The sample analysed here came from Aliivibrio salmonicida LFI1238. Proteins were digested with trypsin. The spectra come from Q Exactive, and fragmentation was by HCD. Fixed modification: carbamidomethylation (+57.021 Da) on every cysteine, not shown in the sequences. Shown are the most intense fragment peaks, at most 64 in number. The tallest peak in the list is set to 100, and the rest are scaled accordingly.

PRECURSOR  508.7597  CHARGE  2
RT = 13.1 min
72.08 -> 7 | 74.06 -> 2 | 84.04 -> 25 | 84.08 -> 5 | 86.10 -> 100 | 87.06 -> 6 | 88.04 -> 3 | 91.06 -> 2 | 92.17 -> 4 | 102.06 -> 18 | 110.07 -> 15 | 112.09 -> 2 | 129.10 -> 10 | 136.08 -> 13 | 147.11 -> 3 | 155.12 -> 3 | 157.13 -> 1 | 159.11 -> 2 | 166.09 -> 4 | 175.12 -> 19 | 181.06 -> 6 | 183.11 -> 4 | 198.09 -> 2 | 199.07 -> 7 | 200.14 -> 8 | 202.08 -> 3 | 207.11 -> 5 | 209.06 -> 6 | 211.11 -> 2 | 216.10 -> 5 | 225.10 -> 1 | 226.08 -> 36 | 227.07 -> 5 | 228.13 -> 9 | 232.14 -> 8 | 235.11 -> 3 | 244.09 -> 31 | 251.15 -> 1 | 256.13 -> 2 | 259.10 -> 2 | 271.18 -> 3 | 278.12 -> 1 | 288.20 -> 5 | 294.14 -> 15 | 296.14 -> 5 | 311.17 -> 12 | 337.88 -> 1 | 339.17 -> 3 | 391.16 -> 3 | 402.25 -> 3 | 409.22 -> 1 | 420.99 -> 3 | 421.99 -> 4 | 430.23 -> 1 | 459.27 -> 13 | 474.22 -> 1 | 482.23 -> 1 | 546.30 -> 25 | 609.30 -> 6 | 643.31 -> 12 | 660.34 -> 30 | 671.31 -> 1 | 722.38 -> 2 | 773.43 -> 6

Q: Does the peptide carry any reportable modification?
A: No, none.

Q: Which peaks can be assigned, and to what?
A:
ion	m/z
y1	175.12
y2	288.20
y3	402.25
y4	459.27
y5	546.30
y6	660.34
y7	773.43
b2	244.09
y2-NH3	271.18
y6-NH3	643.31
b2-H2O	226.08
b2-NH3	227.07
b3-H2O	339.17
a1	102.06
a2	216.10
NI-CO internal	200.14
NS internal	202.08
NI internal	228.13
NSG internal	259.10
imm. E-H2O	84.04
imm. L/I	86.10
imm. N	87.06
imm. R-NH3	112.09

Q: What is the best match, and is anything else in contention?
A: ENINSGNIR (confidence 99%)